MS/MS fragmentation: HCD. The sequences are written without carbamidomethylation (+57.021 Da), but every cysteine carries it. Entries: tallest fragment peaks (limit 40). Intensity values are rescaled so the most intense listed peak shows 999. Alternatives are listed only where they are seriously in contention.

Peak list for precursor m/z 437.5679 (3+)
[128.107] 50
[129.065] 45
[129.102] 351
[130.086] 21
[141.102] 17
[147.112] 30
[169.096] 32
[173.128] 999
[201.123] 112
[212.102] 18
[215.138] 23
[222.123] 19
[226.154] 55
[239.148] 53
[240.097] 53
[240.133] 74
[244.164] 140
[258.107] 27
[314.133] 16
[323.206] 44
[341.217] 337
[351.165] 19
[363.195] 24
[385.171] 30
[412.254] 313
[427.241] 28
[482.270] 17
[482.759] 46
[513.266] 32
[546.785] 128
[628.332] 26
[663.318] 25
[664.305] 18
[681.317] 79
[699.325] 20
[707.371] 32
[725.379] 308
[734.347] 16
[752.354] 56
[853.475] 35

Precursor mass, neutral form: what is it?
By the relation M = (m/z − 1.00728) × 3, M is 1309.682 Da.

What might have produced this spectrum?
SLEQKPTDAPPK
Match confidence: 0.99
Could also be: none close

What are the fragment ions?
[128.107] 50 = ?
[129.065] 45 = ?
[129.102] 351 = y1-H2O
[130.086] 21 = y1-NH3
[141.102] 17 = AP-CO internal
[147.112] 30 = y1
[169.096] 32 = AP internal
[173.128] 999 = a2
[201.123] 112 = b2
[212.102] 18 = ?
[215.138] 23 = ?
[222.123] 19 = ?
[226.154] 55 = y2-H2O
[239.148] 53 = ?
[240.097] 53 = EQ-H2O internal
[240.133] 74 = ?
[244.164] 140 = y2
[258.107] 27 = EQ internal
[314.133] 16 = PTD internal
[323.206] 44 = y3-H2O
[341.217] 337 = y3
[351.165] 19 = ?
[363.195] 24 = y7^2
[385.171] 30 = PTDA internal
[412.254] 313 = y4
[427.241] 28 = y8^2
[482.270] 17 = y9-H2O^2
[482.759] 46 = y9-NH3^2
[513.266] 32 = ?
[546.785] 128 = y10-H2O^2
[628.332] 26 = y6
[663.318] 25 = ?
[664.305] 18 = ?
[681.317] 79 = ?
[699.325] 20 = ?
[707.371] 32 = y7-H2O
[725.379] 308 = y7
[734.347] 16 = ?
[752.354] 56 = ?
[853.475] 35 = y8

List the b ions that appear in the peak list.
b2.

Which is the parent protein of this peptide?
HLA class II histocompatibility antigen gamma chain (CD74, P04233), residues 197 to 208.

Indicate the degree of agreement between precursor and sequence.
The m/z should be 437.5699 in theory, so the error is -4.5 ppm.

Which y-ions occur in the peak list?
y1, y2, y3, y4, y6, y7 and y8.